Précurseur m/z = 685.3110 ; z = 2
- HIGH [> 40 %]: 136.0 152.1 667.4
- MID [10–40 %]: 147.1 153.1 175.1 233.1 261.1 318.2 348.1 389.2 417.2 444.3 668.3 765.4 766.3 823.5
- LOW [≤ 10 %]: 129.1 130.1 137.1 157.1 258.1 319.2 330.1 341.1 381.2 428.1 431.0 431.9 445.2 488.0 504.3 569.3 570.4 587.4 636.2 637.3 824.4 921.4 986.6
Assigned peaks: 175.1 [y1]; 444.3 [y4]; 765.4 [y7]; 921.4 [y9]; 157.1 [y1-H2O]; 330.1 [y3-NH3]; 570.4 [y6-H3PO4]; 667.4 [y7-H3PO4]; 823.5 [y9-H3PO4]; 986.6 [y10-H3PO4]; 587.4 [b6-H2O]; 136.0 [immonium Y]; 445.2 [y4 13C]; 824.4 [y9-H3PO4 13C]
Candidate sequences:
  TSPYGVPGS(+79.97)PATR [strong, 95%]
Modified residues: phosphorylation on S9 | Chemical formula: C56H89N16O22P | Error: -0.0 ppm | Cleavages seen: 4 of 12 | From protein: Potassium/sodium hyperpolarization-activated cyclic nucleotide-gated channel 2 (Hcn2, O88703) | Location: 763-775 | Organism: Mus musculus | Neutral mass: 1368.607 Da

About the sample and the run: Sample source (organism): Mus musculus. The instrument in this experiment was Orbitrap Fusion Lumos. Low-resolution MS/MS; allow 0.5 m/z on fragment masses.